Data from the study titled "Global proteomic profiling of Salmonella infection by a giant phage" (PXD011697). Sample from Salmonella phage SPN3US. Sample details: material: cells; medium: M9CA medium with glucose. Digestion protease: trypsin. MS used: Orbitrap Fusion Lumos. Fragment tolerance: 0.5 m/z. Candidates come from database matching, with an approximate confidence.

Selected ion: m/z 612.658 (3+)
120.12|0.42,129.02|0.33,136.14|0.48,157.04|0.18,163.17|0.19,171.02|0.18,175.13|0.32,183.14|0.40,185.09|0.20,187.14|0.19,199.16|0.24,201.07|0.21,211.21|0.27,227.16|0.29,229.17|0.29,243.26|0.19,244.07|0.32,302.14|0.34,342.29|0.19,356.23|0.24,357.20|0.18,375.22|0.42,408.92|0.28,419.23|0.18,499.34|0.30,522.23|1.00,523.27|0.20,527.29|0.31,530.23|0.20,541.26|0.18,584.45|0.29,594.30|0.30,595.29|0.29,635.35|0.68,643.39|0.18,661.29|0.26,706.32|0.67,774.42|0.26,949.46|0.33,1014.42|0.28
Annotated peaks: 120.12 -> immonium F | 157.04 -> y1-H2O | 175.13 -> y1 | 302.14 -> b2-H2O | 375.22 -> y3 | 408.92 -> y7-H2O^2 | 419.23 -> b3 | 522.23 -> y4 | 523.27 -> y4 isotope | 530.23 -> b4-H2O | 635.35 -> y5 | 643.39 -> b5-H2O | 661.29 -> b5 | 706.32 -> y6 | 774.42 -> b6 | 949.46 -> y8
Peptide call: EW(kyn)VELLLDQALFAER
Confidence in the match: 0.85
Formula: C84H130N20O26; Calculated monoisotopic mass: 1834.9465 Da; Cleavages seen: 9 of 14; Observed mass: 1834.952 Da; Residues whose order the peaks leave open: E1-V3, E4-L5, D8-Q9, A13-E14